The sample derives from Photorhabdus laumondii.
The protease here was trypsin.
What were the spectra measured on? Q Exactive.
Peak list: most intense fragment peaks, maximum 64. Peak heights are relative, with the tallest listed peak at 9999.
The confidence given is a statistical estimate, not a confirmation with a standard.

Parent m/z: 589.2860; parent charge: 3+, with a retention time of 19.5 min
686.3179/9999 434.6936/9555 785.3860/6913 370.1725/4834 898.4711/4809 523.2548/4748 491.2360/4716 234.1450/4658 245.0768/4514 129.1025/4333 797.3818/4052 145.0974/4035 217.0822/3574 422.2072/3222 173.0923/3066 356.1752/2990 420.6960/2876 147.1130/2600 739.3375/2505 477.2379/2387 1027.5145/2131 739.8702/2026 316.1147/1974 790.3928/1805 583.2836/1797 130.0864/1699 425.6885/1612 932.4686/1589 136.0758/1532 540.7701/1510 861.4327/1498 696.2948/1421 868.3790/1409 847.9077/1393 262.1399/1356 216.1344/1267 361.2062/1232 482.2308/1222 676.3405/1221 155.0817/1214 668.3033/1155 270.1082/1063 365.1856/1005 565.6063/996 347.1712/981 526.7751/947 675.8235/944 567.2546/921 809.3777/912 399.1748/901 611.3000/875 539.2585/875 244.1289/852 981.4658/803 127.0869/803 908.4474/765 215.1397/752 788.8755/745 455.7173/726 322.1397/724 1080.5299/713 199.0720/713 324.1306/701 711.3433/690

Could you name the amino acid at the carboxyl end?
Lysine (K).

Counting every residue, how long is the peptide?
The peptide has 16 residues.

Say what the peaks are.
147.1130 = y1; 234.1450 = y2; 365.1856 = y3; 422.2072 = y4; 523.2548 = y5; 686.3179 = y6; 785.3860 = y7; 898.4711 = y8; 1027.5145 = y9; 611.3000 = y11^2; 675.8235 = y12^2; 739.8702 = y13^2; 797.3818 = y14^2; 847.9077 = y15^2; 565.6063 = y15^3; 173.0923 = b2; 739.3375 = b7; 370.1725 = b7^2; 868.3790 = b8; 434.6936 = b8^2; 981.4658 = b9; 491.2360 = b9^2; 1080.5299 = b10; 540.7701 = b10^2; 129.1025 = y1-18; 130.0864 = y1-17; 216.1344 = y2-18; 347.1712 = y3-18; 668.3033 = y6-18; 788.8755 = y14-17^2; 155.0817 = b2-18; 270.1082 = b3-18; 425.6885 = b8-18^2; 482.2308 = b9-18^2; 145.0974 = a2; 711.3433 = a7; 583.2836 = precursor-18^3; 199.0720 = int(TD-18); 217.0822 = int(TD); 244.1289 = int(DK); 322.1397 = int(YTG); 324.1306 = int(EGH); 136.0758 = immonium Y

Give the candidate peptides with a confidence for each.
  ATDKEGHELVYTGMSK, probability 0.99